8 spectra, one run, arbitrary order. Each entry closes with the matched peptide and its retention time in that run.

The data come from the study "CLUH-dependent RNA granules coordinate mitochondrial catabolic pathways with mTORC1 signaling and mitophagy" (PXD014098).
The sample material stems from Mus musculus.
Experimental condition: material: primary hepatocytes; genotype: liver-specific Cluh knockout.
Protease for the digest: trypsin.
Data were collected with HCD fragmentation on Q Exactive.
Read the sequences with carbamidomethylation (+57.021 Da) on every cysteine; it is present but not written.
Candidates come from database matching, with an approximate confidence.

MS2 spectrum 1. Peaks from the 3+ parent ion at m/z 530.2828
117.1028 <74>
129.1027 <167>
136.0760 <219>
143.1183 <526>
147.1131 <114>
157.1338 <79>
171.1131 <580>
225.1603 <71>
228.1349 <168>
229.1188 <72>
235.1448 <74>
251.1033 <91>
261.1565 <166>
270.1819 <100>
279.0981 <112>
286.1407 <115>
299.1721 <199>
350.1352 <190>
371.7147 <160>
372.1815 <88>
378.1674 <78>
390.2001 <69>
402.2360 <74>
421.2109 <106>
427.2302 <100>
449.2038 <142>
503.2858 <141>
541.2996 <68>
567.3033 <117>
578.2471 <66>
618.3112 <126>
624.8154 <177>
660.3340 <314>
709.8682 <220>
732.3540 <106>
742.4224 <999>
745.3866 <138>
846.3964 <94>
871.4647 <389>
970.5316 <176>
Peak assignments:
mz,ion
129.1027,y1-H2O
136.0760,Imm-Y
143.1183,a2
147.1131,y1
171.1131,b2
229.1188,internal-VE
251.1033,internal-DY-CO
270.1819,b3
279.0981,internal-DY
286.1407,internal-VAD
350.1352,internal-ADY
371.7147,y7^2
378.1674,internal-DYV
427.2302,y8-H2O^2
449.2038,internal-VADY
567.3033,y10^2
624.8154,y11^2
660.3340,y12^2
709.8682,y13^2
742.4224,y7
745.3866,y14^2
871.4647,y8
970.5316,y9
Likeliest peptide: VAVADYVEPSPRGTK
ID confidence: 99%
Apparently also in the isolation window: VQALEEANNDLENK, charge 3, m/z 529.59; its peaks: b2 228.1349, y2 261.1565, b3 299.1721, y3 390.2001, y4 503.2858, b5 541.2996, y5 618.3112, y6 732.3540, y7 846.3964
Recorded at 73.2 min

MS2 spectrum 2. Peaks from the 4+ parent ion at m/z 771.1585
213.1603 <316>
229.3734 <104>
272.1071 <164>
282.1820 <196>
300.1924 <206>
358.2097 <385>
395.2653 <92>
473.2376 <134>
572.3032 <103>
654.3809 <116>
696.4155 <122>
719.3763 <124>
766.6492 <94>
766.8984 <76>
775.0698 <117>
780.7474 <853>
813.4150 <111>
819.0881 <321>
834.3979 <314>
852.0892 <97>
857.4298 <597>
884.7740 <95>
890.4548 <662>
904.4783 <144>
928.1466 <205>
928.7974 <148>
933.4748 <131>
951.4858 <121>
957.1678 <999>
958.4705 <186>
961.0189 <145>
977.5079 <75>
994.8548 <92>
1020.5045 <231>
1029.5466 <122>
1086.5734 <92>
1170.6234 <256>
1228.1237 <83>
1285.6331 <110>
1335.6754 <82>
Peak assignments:
mz,ion
213.1603,b2
282.1820,b3-H2O
300.1924,b3
395.2653,b4-H2O
654.3809,y11^2
696.4155,y6
766.6492,parent-H2O^4
766.8984,parent-NH3^4
780.7474,y20^3
819.0881,y21^3
857.4298,y22^3
890.4548,y23^3
904.4783,y15^2
928.1466,y24^3
957.1678,y25^3
961.0189,y16^2
994.8548,y26^3
1029.5466,y17^2
1086.5734,y18^2
1170.6234,y20^2
1228.1237,y21^2
1285.6331,y22^2
Likeliest peptide: VLSLVDDPANHIENQEQRVLDIISHAR
ID confidence: 99%
Apparently also in the isolation window: GTMLGKIEFEGQSVDFVDPNK, charge 3, m/z 771.05; its peaks: y3 358.2097, y4 473.2376, y5 572.3032, y6 719.3763, y7 834.3979, y8 933.4748, y9 1020.5045
Recorded at 186.3 min

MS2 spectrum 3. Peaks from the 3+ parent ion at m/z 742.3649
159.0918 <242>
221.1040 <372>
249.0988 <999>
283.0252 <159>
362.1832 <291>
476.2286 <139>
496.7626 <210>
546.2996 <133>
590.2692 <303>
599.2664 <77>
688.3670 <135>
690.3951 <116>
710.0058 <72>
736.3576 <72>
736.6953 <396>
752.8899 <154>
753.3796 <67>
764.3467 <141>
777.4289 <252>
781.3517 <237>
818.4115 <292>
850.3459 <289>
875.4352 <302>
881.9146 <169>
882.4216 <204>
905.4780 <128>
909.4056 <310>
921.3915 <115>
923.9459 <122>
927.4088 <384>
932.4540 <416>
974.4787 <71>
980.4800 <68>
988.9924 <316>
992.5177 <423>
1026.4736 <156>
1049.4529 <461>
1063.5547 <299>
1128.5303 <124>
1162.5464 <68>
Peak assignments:
mz,ion
221.1040,a2
249.0988,b2
362.1832,b3
476.2286,b4
496.7626,y9^2
590.2692,b5
688.3670,y13^2
690.3951,y6
736.3576,parent-H2O^3
736.6953,parent-NH3^3
752.8899,y14^2
777.4289,y7
818.4115,y15^2
850.3459,b7
875.4352,y16^2
905.4780,y8
921.3915,b8
923.9459,y17-NH3^2
932.4540,y17^2
980.4800,y18-NH3^2
988.9924,y18^2
992.5177,y9
1049.4529,b9
1063.5547,y10
1162.5464,b10
Likeliest peptide: [-17.0265]-QHLNNMEAQLASQSTQRTGK
ID confidence: 99%
Recorded at 86.8 min

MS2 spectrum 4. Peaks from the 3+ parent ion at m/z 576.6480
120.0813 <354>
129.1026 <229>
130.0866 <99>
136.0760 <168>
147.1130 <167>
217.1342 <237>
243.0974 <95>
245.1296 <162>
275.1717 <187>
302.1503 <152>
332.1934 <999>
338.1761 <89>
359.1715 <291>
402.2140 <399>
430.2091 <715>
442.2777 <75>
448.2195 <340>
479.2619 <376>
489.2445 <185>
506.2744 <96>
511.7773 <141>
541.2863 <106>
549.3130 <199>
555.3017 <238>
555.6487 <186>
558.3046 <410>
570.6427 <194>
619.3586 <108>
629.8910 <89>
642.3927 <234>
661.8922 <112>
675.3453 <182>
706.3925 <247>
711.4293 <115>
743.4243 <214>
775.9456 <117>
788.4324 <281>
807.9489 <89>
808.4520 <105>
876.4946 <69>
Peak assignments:
mz,ion
136.0760,Imm-Y
243.0974,b2
245.1296,y4-NH3^2
338.1761,b5^2
442.2777,y4-CH4SO
489.2445,y4-NH3
506.2744,y4
511.7773,b8^2
570.6427,parent-H2O^3
619.3586,y5
629.8910,y11-CH4SO^2
642.3927,y6-CH4SO
661.8922,y11^2
675.3453,b5
706.3925,y6
743.4243,y12^2
775.9456,y13-CH4SO^2
788.4324,b6
807.9489,y13^2
808.4520,y13^2 M+1
Likeliest peptide: [+42.0106]-AEYLRLPHSLAM[+15.9949]IR
ID confidence: 99%
Recorded at 155.6 min

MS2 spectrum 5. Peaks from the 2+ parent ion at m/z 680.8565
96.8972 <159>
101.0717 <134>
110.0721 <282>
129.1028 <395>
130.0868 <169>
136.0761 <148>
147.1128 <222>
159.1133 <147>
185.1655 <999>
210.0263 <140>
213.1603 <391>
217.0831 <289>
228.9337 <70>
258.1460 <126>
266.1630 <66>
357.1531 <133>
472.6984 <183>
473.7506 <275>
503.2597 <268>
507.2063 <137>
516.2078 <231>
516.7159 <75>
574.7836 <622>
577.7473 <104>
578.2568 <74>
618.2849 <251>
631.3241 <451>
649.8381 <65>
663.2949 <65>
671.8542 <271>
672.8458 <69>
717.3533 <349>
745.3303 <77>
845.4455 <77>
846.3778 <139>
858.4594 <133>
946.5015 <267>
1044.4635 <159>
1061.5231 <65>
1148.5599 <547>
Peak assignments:
mz,ion
101.0717,Imm-Q
129.1028,y1-H2O
130.0868,y1-NH3
147.1128,y1
185.1655,a2
213.1603,b2
217.0831,internal-DT
258.1460,y2-NH3
357.1531,internal-NNQ
473.7506,y8^2
503.2597,y4
574.7836,y10^2
618.2849,y5
631.3241,y11^2
671.8542,parent-H2O^2
717.3533,y6
845.4455,y7
858.4594,b8
946.5015,y8
1061.5231,y9
1148.5599,y10
Likeliest peptide: VLSDTKVDNNQK
ID confidence: 99%
Recorded at 21.8 min

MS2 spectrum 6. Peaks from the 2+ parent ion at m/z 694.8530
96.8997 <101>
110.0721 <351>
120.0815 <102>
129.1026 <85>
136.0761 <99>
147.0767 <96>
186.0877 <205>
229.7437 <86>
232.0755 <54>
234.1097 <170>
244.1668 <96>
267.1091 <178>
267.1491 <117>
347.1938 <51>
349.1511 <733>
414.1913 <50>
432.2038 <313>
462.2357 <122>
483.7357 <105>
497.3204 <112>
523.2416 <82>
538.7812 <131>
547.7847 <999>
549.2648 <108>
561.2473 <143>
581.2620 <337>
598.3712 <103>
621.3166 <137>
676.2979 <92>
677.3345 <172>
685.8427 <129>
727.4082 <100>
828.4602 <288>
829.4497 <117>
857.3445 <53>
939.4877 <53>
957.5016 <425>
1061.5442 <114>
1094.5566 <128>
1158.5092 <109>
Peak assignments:
mz,ion
110.0721,Imm-H
120.0815,Imm-F
129.1026,y1-H2O
244.1668,y2
267.1091,internal-HE
267.1491,a2
414.1913,b3-H2O
432.2038,b3
497.3204,y4
538.7812,y9-H2O^2
547.7847,y9^2
561.2473,b4
598.3712,y5
621.3166,y10^2
685.8427,parent-H2O^2
727.4082,y6
828.4602,y7
939.4877,y8-H2O
957.5016,y8
1094.5566,y9
Likeliest peptide: FFHETETPRPK
ID confidence: 99%
Recorded at 42.7 min

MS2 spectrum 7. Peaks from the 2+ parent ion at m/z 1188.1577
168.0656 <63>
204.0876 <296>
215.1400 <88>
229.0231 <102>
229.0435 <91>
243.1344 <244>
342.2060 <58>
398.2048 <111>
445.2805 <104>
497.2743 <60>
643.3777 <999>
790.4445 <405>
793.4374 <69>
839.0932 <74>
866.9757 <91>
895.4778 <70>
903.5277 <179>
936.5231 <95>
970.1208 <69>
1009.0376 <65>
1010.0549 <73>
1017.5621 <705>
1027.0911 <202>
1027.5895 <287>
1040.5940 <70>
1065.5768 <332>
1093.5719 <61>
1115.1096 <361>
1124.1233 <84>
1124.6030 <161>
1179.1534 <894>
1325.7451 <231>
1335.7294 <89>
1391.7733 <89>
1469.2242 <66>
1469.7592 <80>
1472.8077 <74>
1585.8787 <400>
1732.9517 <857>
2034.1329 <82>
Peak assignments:
mz,ion
215.1400,a2
243.1344,b2
342.2060,b3
398.2048,internal-PTAQ
445.2805,y4
497.2743,internal-PTAQV
643.3777,y6
790.4445,y7
793.4374,b14^2
866.9757,b15^2
903.5277,y8
1009.0376,y18-NH3^2
1017.5621,y18^2
1040.5940,y9
1065.5768,b19^2
1115.1096,b20^2
1179.1534,parent-H2O^2
1325.7451,y11
1335.7294,b12
1472.8077,b13
1585.8787,b14
1732.9517,b15
2034.1329,y18
Likeliest peptide: ELVPIAAQLDREHLFPTAQVK
ID confidence: 99%
Recorded at 159.5 min

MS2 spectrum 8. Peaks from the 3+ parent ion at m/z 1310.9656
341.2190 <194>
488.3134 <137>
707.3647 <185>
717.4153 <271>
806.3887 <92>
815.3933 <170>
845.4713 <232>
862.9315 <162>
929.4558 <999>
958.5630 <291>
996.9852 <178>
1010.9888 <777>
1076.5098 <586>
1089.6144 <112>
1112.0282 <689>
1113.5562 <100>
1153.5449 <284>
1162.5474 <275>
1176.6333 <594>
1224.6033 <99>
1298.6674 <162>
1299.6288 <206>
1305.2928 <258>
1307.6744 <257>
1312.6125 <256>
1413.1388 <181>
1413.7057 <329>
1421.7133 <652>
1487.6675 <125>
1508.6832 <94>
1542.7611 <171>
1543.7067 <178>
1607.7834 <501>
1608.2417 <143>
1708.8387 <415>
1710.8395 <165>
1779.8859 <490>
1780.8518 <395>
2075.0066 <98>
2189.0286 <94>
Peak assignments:
mz,ion
341.2190,b3
488.3134,y4
707.3647,b12^2
717.4153,y6
806.3887,b14-H2O^2
815.3933,b14^2
845.4713,y7
862.9315,b15-H2O^2
929.4558,b16^2
958.5630,y8
1010.9888,b17^2
1076.5098,b18^2
1089.6144,y9
1112.0282,b19^2
1153.5449,b20-H2O^2
1162.5474,b20^2
1176.6333,y10
1298.6674,b11
1305.2928,parent-NH3^3
1307.6744,y11
1312.6125,b22^2
1413.1388,b24-NH3^2
1413.7057,b12
1421.7133,y12
1542.7611,b13
1543.7067,b26^2
1607.7834,y13
1708.8387,y14
1779.8859,y15
2189.0286,y18
Likeliest peptide: INLIYSRDHSVDESLDYMATWNMSMLQTQDIIK
ID confidence: 99%
Recorded at 220.3 min